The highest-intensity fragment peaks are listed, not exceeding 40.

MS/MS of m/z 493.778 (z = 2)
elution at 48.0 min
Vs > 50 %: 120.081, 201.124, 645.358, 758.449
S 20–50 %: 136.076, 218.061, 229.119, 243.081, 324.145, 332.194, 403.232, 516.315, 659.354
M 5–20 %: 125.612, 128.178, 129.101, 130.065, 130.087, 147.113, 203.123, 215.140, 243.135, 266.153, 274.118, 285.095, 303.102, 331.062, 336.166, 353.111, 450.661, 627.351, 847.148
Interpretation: DLIEIAGQK [0.99]
Modifications: none; Formula: C43H75N11O15; Theoretical neutral mass: 985.5444 Da; Share of listed intensity explained: 54%; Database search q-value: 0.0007; Source protein: Alkaline phosphatase (AO090120000280, Q2U6D9); Position in protein: 259-267; Measured neutral mass: 985.541 Da; Order taken from the database: D1-L2, G7-Q8
Peaks accounted for:
| m/z | ion |
|---|---|
| 129.101 | y1-H2O+ |
| 130.087 | y1-NH3+ |
| 147.113 | y1+ |
| 201.124 | a2+ |
| 215.140 | internal IE-CO |
| 229.119 | b2+ |
| 243.135 | internal IE |
| 332.194 | y3+ |
| 403.232 | y4+ |
| 516.315 | y5+ |
| 627.351 | y6-H2O+ |
| 645.358 | y6+ |
| 758.449 | y7+ |

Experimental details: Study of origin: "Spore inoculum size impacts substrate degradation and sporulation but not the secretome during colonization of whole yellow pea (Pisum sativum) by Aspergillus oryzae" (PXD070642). Species listed for the study: Lathyrus oleraceus and Aspergillus oryzae RIB40. Recorded for this sample: material: aqueous extract of colonized pea; time: 7 days; medium: whole yellow pea (solid-state fermentation). The protein sample was treated with trypsin for digestion. The spectra were recorded on Orbitrap Exploris 480.